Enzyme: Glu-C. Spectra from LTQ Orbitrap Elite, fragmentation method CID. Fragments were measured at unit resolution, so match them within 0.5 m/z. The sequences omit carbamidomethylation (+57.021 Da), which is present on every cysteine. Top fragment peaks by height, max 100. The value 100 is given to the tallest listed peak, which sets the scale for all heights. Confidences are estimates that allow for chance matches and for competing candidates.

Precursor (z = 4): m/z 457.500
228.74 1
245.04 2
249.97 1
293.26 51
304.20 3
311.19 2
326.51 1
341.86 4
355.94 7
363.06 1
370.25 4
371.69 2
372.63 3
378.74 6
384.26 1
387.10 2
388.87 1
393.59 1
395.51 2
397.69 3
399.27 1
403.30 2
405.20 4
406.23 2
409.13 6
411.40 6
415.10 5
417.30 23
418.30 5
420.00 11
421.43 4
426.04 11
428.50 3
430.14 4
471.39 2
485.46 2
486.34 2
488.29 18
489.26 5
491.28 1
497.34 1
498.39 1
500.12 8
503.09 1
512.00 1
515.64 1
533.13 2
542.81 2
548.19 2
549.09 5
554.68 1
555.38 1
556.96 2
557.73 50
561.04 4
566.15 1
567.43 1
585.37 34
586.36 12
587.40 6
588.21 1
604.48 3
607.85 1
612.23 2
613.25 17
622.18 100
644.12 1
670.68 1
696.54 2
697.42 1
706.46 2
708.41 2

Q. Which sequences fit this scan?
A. KAGIKVIQCDEPALRE
Est. probability: 0.99

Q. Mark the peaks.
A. 304.20: y2 +RE, 417.30: y3 +L, 488.29: y4 +A, 585.37: y5 +P, 293.26: y5++, 370.25: b4, 420.00: b8++, 500.12: b9++ +C, 557.73: b10++ +D, 622.18: b11++ +E, 613.25: b11-H2O++ or b11-NH3++, 418.30: y3 iso1, 489.26: y4 iso1, 586.36: y5 iso1